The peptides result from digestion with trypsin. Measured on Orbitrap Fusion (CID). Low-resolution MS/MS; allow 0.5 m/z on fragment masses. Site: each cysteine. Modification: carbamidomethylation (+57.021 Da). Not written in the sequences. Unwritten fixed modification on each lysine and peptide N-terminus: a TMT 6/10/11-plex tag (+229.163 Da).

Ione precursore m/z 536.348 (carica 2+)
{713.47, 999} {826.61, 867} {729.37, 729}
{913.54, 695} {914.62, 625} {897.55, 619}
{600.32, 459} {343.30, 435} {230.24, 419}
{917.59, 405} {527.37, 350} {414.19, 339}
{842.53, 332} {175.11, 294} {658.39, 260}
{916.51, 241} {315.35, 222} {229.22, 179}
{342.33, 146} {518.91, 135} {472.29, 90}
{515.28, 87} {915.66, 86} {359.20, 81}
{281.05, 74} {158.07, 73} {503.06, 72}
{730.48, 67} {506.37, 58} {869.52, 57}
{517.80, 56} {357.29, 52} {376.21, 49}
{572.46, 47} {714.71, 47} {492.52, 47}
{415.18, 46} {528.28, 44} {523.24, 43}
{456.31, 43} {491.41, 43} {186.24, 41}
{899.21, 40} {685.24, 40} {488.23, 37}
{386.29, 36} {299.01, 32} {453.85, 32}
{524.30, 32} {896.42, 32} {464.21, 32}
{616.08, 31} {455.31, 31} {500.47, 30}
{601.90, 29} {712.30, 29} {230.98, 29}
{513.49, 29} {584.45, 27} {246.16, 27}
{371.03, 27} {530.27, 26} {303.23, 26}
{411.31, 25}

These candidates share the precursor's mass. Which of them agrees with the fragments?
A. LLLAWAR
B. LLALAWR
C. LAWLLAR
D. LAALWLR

LAWLLAR, listed as C. Matched b and y ions by option: 9 for A, 7 for B, 12 for C and 6 for D.

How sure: very high, 99%
Assignments: 713.47 [b4], 826.61 [b5], 729.37 [y6], 897.55 [b6], 600.32 [b3], 343.30 [b1], 527.37 [precursor-H2O++], 414.19 [b2], 175.11 [y1], 658.39 [y5], 315.35 [a1], 472.29 [y4], 359.20 [y3], 158.07 [y1-NH3], 730.48 [y6 isotope], 869.52 [a6], 415.18 [b2 isotope], 386.29 [a2], 455.31 [y4-NH3], 246.16 [y2]